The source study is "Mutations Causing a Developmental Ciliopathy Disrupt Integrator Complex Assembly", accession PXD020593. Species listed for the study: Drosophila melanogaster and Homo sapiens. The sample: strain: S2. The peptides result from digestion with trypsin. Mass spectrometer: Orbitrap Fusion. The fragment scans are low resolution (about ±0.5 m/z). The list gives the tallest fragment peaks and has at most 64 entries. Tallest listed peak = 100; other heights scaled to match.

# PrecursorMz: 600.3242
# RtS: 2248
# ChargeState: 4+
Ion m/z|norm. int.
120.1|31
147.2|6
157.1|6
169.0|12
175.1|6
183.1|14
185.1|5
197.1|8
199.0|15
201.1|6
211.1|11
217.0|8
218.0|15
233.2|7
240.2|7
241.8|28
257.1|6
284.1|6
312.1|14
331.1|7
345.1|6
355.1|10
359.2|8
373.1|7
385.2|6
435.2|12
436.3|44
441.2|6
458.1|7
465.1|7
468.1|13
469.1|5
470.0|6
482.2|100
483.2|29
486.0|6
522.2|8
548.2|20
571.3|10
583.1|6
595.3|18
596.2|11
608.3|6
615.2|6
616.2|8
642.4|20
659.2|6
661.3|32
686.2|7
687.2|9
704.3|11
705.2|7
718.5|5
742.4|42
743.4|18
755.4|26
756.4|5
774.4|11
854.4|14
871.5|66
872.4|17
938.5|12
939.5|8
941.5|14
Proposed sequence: ENELFAIQQAAASSPVFLPPLR
ID confidence: 90%
Mods: none; Calculated mass: 2397.2692 Da; Explained intensity: 43%; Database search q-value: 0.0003; Taxon: Drosophila melanogaster
Labelled peaks: 120.1: immonium F; 157.1: y1-H2O; 175.1: y1; 241.8: y4(2+); 345.1: a3; 355.1: b3-H2O; 373.1: b3; 385.2: y3; 468.1: b4-H2O; 482.2: y4; 483.2: y4 13C; 486.0: b4; 595.3: y5; 608.3: b11(2+); 615.2: b5-H2O; 616.2: b5-NH3; 686.2: b6-H2O; 687.2: b13(2+) or b6-NH3; 704.3: b6; 742.4: y6; 743.4: y6 13C; 938.5: y8; 939.5: y8 13C